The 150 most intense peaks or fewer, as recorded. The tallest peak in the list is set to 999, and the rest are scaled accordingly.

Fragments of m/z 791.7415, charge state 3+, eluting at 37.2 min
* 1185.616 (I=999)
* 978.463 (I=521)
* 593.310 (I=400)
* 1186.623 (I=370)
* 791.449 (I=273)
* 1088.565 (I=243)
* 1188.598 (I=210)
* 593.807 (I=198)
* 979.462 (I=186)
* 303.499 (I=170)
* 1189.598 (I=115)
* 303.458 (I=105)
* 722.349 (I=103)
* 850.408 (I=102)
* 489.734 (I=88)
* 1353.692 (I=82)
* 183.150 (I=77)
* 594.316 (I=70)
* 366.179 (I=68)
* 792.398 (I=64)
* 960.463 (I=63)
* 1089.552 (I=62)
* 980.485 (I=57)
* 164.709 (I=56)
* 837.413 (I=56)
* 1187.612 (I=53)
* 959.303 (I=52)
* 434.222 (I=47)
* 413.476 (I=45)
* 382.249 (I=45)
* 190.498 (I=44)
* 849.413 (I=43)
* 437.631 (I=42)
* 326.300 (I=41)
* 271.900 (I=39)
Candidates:
1. VEHLNEQQPLPPAVQTNETTK | 0.90
Formula: C102H165N29O36; Monoisotopic mass: 2372.1972 Da; Mass error: +2.3 ppm; Matched intensity: 68%; Bond coverage: 7 of 20; Neutral mass: 2372.203 Da; Residues whose order the peaks leave open: V1-H3, L4-N5, P9-L10, P12-K21
Matched peaks:
- 366.179: b3
- 489.734: b8++
- 593.310: b5
- 594.316: b5 iso1
- 722.349: b6
- 850.408: b7
- 960.463: b8-H2O
- 978.463: b8
- 979.462: b8 iso1
- 1088.565: y10
- 1185.616: y11
- 1186.623: y11 iso1
- 1188.598: b10
- 1189.598: b10 iso1

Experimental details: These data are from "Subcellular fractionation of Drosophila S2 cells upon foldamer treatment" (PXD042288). organism=Drosophila melanogaster. The proteins underwent trypsin digestion. The peptide ions were fragmented by HCD; the mass spectrometer was Q Exactive HF.